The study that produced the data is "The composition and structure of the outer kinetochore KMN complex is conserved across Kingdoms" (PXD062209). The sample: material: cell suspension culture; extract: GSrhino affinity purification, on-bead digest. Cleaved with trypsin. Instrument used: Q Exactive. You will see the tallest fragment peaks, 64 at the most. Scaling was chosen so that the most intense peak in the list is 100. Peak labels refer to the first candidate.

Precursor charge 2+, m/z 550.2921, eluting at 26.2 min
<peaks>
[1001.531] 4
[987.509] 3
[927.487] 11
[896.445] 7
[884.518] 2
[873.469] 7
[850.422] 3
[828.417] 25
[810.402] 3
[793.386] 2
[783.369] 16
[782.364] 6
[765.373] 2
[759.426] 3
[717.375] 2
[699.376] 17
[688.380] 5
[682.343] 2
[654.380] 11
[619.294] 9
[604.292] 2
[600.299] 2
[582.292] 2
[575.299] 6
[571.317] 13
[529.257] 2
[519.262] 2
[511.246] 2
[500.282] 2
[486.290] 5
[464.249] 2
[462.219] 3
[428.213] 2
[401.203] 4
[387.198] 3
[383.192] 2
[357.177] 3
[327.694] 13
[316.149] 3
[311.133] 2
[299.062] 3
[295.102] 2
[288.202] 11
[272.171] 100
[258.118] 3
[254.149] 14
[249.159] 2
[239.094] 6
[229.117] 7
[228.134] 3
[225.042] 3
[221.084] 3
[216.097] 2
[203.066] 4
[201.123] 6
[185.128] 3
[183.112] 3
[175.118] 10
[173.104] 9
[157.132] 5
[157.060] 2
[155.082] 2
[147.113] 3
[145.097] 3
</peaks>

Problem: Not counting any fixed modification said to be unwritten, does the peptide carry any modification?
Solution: No, none to report.

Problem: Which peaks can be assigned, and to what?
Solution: y1 175.118, y2 272.171, y3 387.198, y4 500.282, y5 571.317, y6 699.376, y8 927.487, y8²⁺ 464.249, b4 401.203, b5 529.257, b6 600.299, b8 828.417, y6-NH3 682.343, b2-H2O 155.082, b3-H2O 254.149, b4-H2O 383.192, b5-H2O 511.246, b6-H2O 582.292, b8-H2O 810.402, a2 145.097, internal AL-CO 157.132, internal TV-H2O 183.112, internal AL 185.128, internal TV 201.123, internal VE 229.117, internal VEQ 357.177, internal VEQA 428.213

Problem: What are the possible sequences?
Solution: {"ATVEQALDPR": 0.99}

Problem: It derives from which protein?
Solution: Serine/threonine-protein kinase RIO1 (C24_LOCUS23718, A0A5S9Y8X2), residues 141 to 150; the same sequence is also encoded elsewhere (other genes: 10).

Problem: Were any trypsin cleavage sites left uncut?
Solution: The peptide contains none.

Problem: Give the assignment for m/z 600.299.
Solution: At m/z 600.299: b6, corresponding to the first 6 residues (ATVEQA), charge 1+.

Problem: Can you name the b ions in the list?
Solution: b4, b5, b6 and b8.